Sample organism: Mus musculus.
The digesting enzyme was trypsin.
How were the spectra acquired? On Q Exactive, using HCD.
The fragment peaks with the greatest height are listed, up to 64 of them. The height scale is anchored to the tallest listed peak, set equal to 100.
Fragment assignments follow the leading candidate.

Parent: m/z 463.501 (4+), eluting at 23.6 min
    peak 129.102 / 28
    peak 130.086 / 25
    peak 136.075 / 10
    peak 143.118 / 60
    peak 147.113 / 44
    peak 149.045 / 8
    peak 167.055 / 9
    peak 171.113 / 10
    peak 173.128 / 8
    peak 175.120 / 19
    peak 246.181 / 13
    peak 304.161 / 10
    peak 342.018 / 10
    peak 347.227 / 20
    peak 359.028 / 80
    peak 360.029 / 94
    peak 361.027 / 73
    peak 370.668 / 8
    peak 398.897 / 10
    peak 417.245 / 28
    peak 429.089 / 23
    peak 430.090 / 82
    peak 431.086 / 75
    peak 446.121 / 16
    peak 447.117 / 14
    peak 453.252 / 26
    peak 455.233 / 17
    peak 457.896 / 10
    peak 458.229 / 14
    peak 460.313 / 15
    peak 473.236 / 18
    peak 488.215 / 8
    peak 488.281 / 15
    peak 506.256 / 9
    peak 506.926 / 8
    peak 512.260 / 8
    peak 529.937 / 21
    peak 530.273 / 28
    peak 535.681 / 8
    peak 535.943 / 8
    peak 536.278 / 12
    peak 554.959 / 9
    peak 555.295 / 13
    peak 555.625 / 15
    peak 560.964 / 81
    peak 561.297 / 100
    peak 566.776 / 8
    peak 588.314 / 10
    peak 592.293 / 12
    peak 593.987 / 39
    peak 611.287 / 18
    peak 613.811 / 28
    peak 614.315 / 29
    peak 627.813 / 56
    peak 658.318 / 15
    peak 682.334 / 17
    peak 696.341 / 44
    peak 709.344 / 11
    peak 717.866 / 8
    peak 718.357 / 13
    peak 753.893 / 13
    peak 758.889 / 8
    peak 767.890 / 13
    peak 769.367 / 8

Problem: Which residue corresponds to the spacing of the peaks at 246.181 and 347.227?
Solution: It works out to 101.046, which fits threonine (T) (residue mass 101.048).

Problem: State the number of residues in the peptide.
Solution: The peptide is 17 residues long.

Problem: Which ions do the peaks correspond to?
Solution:
561.297  y15+++ isotope
560.964  y15+++
143.118  a2
627.813  b12++
696.341  b13++
147.113  y1
593.987  y16+++
129.102  y1-H2O
130.086  y1-NH3
347.227  y3
658.318  b6
460.313  y4
246.181  y2
592.293  b11++
536.278  b15+++ isotope
171.113  b2
506.256  b9-H2O++
535.943  b15+++

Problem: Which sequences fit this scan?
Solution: AVSREDSQRPGAHLTVK
Est. probability: 0.99

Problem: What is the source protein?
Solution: Heterogeneous nuclear ribonucleoprotein A1 (Hnrnpa1, P49312), residues 89 to 105.

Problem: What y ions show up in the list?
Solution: y1, y2, y3, y4, y15 and y16.

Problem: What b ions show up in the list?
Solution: b2, b6, b11, b12, b13 and b15.

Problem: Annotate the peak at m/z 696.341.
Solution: Peak m/z 696.341 -> b13++: the first 13 residues (AVSREDSQRPGAH), charge 2+.